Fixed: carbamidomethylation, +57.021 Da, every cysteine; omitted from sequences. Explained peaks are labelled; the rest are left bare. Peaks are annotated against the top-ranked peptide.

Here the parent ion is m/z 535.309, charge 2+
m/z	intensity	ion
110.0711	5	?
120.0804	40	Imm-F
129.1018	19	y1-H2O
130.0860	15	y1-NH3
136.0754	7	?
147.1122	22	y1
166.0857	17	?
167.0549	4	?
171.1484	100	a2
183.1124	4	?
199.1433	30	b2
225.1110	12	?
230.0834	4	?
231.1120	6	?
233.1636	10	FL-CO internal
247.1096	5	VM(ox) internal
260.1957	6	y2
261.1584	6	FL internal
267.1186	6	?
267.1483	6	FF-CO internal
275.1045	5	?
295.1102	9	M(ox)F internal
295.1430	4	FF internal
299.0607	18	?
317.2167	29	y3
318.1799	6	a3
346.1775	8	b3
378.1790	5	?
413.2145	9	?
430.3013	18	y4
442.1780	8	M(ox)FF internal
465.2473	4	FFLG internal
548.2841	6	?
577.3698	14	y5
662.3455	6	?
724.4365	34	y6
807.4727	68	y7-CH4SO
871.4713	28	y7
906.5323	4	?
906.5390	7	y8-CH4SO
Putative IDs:
1. VVM(ox)FFLGLK | firm
Mods: oxidation on M3; Formula: C53H84N10O11S; Theoretical neutral mass: 1068.6042 Da; Intensity explained: 81%; Residues whose order the peaks leave open: none

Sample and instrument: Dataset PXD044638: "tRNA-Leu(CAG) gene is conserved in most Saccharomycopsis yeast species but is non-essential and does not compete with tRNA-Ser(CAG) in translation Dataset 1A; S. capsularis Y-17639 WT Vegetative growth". The biological source of the sample is Saccharomycopsis capsularis. Sample conditions: strain: NRRL Y-17639; genotype: wild type; material: cells; medium: YPD agar; time: vegetative growth, 3 days. Digest: trypsin. Mass spectrometer: Q Exactive. The peak lists were processed by MaxQuant, which moves fragments of known charge to their 1+ m/z.